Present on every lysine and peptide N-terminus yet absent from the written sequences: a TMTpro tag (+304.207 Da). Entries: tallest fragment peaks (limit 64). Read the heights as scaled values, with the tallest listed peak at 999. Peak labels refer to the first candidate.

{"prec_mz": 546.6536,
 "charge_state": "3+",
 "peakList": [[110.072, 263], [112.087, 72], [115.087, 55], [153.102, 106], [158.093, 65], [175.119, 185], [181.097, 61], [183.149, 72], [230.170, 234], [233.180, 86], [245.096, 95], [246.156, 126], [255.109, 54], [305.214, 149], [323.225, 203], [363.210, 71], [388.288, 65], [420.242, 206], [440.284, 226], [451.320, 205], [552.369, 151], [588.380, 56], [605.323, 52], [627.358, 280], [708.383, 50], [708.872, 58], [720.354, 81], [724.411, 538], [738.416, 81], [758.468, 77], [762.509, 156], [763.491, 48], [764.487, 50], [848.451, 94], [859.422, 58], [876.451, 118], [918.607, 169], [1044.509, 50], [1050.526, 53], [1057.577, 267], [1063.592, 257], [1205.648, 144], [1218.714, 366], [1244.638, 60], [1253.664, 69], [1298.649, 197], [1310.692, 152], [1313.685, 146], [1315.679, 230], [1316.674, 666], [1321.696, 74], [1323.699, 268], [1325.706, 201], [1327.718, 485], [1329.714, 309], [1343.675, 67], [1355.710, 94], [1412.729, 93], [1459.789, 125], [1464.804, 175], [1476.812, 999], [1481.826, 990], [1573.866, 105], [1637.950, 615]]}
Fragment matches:
mz,ion
112.087,Imm-R-NH3
305.214,tag ion
420.242,b1
451.320,y1
552.369,y2
605.323,b3
720.354,b4
762.509,y4
848.451,a5
859.422,b5-NH3
876.451,b5
918.607,y5
1218.714,y8
1637.950,precursor
Assignment: DGQDRPLTK 0.90
Error: -0.2 ppm; Matched intensity: 21%; Order taken from the database: G2-Q3, P6-L7

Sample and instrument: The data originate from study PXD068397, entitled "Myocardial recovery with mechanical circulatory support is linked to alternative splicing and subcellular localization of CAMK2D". Sample from Homo sapiens. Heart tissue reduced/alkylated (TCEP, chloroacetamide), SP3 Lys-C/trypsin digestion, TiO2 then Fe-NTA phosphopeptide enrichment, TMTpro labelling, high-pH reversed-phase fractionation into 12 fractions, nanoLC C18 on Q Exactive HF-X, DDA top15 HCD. Digestion protease: trypsin. The measurements were made on Q Exactive HF-X. Where isotope peaks gave a fragment's charge, it was converted to its singly charged m/z.